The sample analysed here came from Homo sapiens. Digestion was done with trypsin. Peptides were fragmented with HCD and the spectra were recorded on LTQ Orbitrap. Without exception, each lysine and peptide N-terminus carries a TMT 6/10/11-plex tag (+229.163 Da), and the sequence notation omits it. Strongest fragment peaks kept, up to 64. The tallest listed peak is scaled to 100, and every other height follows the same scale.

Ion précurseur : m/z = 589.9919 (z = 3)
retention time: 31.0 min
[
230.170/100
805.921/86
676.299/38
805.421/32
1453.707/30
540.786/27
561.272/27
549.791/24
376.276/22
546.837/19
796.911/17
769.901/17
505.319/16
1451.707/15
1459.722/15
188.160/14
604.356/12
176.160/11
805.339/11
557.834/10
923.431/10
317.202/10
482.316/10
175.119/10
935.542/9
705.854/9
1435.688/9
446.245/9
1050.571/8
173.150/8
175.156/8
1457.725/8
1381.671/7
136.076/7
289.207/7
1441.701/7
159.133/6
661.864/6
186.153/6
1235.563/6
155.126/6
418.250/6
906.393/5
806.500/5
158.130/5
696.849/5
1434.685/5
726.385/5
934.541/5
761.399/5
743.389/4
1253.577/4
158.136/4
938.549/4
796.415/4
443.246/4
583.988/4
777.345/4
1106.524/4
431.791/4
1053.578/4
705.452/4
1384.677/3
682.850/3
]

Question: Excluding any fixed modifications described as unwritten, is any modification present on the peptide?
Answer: No, none.

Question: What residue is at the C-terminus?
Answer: Lysine, symbol K.

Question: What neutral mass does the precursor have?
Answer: 1766.954 Da, found by subtracting 1.00728 from the m/z and multiplying the difference by 3.

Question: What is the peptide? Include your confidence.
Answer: SEDDETKEK - very strong, 99%

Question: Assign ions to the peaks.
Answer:
y1: 376.276
y2: 505.319
y3²⁺: 431.791
y4²⁺: 482.316
y5²⁺: 546.837
y6²⁺: 604.356
y7²⁺: 661.864
y8²⁺: 726.385
b1: 317.202
b2: 446.245
b3: 561.272
b4: 676.299
b5: 805.339
b6: 906.393
b8²⁺: 696.849
a1: 289.207
a2: 418.250
a5: 777.345
parent-H2O³⁺: 583.988
whole tag: 230.170

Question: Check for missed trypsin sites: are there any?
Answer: The missed-cleavage count is 1, with no cut after K7.

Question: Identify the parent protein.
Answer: Protein PAT1 homolog 1 (PATL1, Q86TB9), residues 505 to 513.